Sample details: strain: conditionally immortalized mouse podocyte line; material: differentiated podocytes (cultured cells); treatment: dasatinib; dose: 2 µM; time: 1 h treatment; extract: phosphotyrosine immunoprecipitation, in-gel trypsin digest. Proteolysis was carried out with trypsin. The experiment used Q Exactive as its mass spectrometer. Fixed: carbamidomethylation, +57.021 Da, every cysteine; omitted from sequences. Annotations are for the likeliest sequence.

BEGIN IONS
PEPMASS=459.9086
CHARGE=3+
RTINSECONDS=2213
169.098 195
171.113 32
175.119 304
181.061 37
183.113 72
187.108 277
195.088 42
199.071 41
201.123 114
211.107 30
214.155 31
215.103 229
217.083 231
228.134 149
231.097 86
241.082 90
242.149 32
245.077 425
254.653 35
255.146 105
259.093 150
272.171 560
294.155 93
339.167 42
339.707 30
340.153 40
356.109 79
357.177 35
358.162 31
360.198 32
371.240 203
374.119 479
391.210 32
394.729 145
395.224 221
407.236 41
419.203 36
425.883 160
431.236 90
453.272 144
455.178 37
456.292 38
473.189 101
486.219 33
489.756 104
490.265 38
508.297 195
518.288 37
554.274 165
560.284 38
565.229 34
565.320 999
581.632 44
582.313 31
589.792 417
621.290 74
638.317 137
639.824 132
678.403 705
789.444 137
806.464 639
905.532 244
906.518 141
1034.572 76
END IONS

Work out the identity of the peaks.
175.119 y1 +R; 565.320 y4 +SRF; 678.403 y5 +L; 339.707 y5^2; 806.464 y6 +Q; 259.093 b2 +EE; 789.444 y6-NH3; 394.729 y6-H2O^2; 395.224 y6-NH3^2; 241.082 b2-H2O; 231.097 a2; 391.210 internal SRF

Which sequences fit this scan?
EELEAQLSRFR - 0.98

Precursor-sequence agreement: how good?
The deviation from the calculated m/z of 459.9089 is -0.6 ppm.

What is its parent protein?
Carbohydrate deacetylase (Ydjc, Q14BV6), residues 111 to 121.

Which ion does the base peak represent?
The signal at m/z 565.320 is annotated y4: the last 4 residues (SRFR), charge 1+.